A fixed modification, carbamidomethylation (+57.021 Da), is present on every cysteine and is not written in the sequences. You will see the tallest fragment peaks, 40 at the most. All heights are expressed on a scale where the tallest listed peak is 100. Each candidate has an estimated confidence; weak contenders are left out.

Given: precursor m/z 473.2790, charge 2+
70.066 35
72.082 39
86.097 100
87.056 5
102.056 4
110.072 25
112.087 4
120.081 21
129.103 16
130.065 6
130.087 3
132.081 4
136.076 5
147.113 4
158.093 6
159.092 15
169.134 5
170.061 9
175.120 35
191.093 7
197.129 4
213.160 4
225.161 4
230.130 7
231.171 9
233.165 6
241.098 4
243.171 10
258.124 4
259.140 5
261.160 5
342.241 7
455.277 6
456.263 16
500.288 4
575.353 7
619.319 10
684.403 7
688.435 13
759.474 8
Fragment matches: y1 (175.120), y5 (575.353), y6 (688.435), y7 (759.474), b2 (258.124), b6 (684.403), y1-17 (158.093), a2 (230.130), int VL (213.160), imm. V (72.082), imm. L/I (86.097), imm. R-17 (112.087), imm. W (159.092)
Call: WALTVLSR
ID confidence: 0.99
Modifications: none | Elemental formula: C44H72N12O11 | Monoisotopic mass: 944.5444 Da | Matched intensity: 51% | Bond coverage: 5 of 7 | From protein: Calcineurin-like phosphoesterase (SRIMR7_08580, A0ABY3YXI3) | Position in protein: 68-75 | Measured neutral mass: 944.543 Da

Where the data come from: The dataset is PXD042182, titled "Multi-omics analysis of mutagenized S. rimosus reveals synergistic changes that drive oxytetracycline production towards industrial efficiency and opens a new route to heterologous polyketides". Biological source: Streptomyces rimosus subsp. rimosus. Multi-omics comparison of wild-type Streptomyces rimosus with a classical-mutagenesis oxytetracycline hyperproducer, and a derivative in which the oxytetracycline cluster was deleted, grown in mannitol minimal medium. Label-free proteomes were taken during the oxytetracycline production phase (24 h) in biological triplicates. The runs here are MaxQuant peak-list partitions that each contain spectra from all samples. Sample details: material: cells. Digestion was done with trypsin. Mass spectrometer: Q Exactive HF. Multiply charged fragments may be listed at their singly charged m/z, since the data were charge-deconvoluted.